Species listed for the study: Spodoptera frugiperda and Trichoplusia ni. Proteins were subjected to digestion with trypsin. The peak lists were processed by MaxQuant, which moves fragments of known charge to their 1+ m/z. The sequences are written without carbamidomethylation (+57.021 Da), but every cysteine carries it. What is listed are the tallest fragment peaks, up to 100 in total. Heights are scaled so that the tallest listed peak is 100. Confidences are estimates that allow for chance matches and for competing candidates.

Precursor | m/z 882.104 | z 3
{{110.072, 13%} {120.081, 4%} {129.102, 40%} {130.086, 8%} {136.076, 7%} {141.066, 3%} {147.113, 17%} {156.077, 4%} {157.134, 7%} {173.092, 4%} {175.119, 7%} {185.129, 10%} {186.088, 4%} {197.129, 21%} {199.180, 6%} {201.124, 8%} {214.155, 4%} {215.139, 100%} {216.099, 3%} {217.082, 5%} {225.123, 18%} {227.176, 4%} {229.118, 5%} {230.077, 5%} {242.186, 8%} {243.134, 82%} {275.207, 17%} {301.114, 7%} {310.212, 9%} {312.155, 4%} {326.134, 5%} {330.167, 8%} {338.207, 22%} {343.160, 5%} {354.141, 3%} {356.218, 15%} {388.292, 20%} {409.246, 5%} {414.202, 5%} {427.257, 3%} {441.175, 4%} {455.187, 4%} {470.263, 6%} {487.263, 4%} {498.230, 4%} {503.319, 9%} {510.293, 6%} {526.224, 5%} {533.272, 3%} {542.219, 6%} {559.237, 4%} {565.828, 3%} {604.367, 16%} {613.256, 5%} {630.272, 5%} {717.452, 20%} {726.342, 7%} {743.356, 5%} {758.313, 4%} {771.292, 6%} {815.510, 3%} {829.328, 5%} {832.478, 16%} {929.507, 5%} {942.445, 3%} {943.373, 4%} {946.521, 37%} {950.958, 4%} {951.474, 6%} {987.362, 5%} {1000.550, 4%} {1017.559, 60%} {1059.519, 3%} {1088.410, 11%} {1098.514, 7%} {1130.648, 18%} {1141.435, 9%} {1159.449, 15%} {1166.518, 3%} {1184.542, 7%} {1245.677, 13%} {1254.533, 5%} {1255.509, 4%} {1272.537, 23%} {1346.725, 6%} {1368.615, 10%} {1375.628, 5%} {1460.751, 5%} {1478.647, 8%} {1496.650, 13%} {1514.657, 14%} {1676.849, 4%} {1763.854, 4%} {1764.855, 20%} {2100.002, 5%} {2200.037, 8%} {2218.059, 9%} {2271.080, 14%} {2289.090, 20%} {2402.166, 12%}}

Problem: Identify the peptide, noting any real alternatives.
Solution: ELIATSEHSTDNTDIANDLTDLKK (prob. 0.99)

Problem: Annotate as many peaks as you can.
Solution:
147.113 → y1
275.207 → y2
388.292 → y3
503.319 → y4
604.367 → y5
717.452 → y6
832.478 → y7
946.521 → y8
1017.559 → y9
1130.648 → y10
565.828 → y10++
1245.677 → y11
1346.725 → y12
1460.751 → y13
1676.849 → y15
1763.854 → y16
950.958 → y17++
2218.059 → y20
2289.090 → y21
2402.166 → y22
243.134 → b2
356.218 → b3
427.257 → b4
1184.542 → b11
1514.657 → b14
129.102 → y1-H2O
130.086 → y1-NH3
942.445 → y17-NH3++
2200.037 → y20-H2O
2271.080 → y21-H2O
225.123 → b2-H2O
338.207 → b3-H2O
409.246 → b4-H2O
510.293 → b5-H2O
1496.650 → b14-H2O
215.139 → a2
157.134 → int IA-CO
173.092 → int AT
185.129 → int IA
186.088 → int AN
199.180 → int LI-CO
201.124 → int DI-CO
216.099 → int NT
217.082 → int SE
227.176 → int LI
229.118 → int DI
230.077 → int DN
242.186 → int LK
301.114 → int AND
312.155 → int TDI-H2O
330.167 → int TDI
343.160 → int NDL
354.141 → int SEH
441.175 → int SEHS
455.187 → int TSEH
110.072 → H immonium

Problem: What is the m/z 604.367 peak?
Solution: m/z 604.367, ion y5, the last 5 residues (TDLKK), charge 1+.

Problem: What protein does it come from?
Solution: Golgin subfamily A member 4 (LOC118262310, A0A9R0EEZ8, Spodoptera frugiperda), residues 1215 to 1238; the same sequence is also encoded elsewhere (other genes: 1).